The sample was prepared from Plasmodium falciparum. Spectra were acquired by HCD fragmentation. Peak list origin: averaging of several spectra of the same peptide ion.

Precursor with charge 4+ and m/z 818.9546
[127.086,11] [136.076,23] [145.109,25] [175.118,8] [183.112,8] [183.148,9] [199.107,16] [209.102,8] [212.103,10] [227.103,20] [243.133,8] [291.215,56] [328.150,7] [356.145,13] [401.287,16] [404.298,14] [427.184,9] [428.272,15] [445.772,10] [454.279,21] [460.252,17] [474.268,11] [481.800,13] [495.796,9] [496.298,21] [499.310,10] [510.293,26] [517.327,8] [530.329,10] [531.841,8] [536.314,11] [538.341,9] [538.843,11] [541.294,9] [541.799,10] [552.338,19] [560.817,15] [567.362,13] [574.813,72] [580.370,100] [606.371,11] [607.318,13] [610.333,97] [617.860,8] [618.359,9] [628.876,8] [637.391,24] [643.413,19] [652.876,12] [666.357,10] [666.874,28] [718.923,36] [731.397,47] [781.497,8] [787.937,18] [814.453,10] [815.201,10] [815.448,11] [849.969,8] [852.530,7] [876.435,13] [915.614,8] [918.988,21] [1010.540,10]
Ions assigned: y1 +R = 175.118; y3 +LI = 401.287; y4 +E = 530.329; y5 +L = 643.413; y6 +K[iTRAQ4plex] = 915.614; y7^2 +F = 531.841; y8^2 +P = 580.370; y9^2 +N = 637.391; y10^2 +Y = 718.923; y12^2 +FD = 849.969; y22^3 = 1010.540; b5^2 = 445.772; b6^2 +E = 510.293; b7^2 +E = 574.813; b8^2 +A = 610.333; b9^2 +L = 666.874; b10^2 +E = 731.397; b11^2 +L = 787.937; b13^2 +FD = 918.988; y9-NH3^2 = 628.876; p-H2O^4 = 814.453; int(NP) = 212.103; int(LE) = 243.133; int(PFK[iTRAQ4plex]) = 517.327; immonium Y = 136.076; intact tag = 145.109
Hits:
#1 [iTRAQ4plex]-VIC[Carbamidomethyl]TK[iTRAQ4plex]EEALELFDYNPFK[iTRAQ4plex]LELIR (99%)
Modifications: an iTRAQ 4-plex tag on the N-terminus, carbamidomethylation on C3, an iTRAQ 4-plex tag on K5 and an iTRAQ 4-plex tag on K18
Molecular formula: C143[13C]9H242N33[15N]3O41S
Calculated monoisotopic mass: 3271.7892 Da
Intensity explained: 57%
Cleavages seen: 17 of 22